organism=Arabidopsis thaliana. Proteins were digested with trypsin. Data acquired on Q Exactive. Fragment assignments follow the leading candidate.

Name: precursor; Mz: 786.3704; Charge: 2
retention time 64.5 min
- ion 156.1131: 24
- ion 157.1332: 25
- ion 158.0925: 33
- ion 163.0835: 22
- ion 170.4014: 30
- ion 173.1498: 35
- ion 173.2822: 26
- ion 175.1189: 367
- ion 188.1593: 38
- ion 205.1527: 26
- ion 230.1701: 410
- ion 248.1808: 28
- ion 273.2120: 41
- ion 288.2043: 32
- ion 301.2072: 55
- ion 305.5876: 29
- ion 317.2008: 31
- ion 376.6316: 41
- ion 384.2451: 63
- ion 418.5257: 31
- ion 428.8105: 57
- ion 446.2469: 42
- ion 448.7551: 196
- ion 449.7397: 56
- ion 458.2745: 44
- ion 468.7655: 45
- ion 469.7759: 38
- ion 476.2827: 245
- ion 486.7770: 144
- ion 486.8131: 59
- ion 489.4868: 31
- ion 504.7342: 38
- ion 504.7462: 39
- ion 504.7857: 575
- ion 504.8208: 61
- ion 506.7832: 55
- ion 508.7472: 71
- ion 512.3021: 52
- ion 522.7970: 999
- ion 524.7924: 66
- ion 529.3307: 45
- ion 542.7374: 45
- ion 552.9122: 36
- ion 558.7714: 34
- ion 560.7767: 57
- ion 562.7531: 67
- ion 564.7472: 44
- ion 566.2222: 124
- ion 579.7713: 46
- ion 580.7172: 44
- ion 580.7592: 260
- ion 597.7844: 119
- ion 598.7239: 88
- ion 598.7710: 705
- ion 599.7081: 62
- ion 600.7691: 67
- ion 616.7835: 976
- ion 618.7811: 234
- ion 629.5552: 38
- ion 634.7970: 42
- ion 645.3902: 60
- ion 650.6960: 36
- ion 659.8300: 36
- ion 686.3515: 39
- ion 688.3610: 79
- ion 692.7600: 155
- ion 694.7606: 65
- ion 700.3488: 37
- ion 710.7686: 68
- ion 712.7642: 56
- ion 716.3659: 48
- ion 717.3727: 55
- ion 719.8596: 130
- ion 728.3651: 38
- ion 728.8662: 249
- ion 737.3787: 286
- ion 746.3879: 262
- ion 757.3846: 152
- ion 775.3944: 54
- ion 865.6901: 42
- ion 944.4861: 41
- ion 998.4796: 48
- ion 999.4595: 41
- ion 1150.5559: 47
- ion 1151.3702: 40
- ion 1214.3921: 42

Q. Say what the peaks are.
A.
158.0925 → y1-NH3
175.1189 → y1
230.1701 → intact tag
288.2043 → y2
317.2008 → b1
446.2469 → b2
458.2745 → y4-H2O
476.2827 → y4
688.3610 → y6
700.3488 → b4-NH3
717.3727 → b4
737.3787 → prec-H3PO4^2
757.3846 → y7-H3PO4
998.4796 → b7-H3PO4

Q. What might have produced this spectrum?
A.
  [TMT6plex]-SERDS[Phospho]PDTSLR 98%

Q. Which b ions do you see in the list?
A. b1, b2 and b4.

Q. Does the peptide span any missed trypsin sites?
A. Missed after R3; count 1.

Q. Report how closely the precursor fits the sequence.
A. That is an error of +4.5 ppm, since the calculated m/z is 786.3668.

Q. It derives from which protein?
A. DEUBAD domain-containing protein (AXX17_At3g39690, A0A178VGC6), residues 455 to 465; the same sequence is also encoded elsewhere (other genes: 3).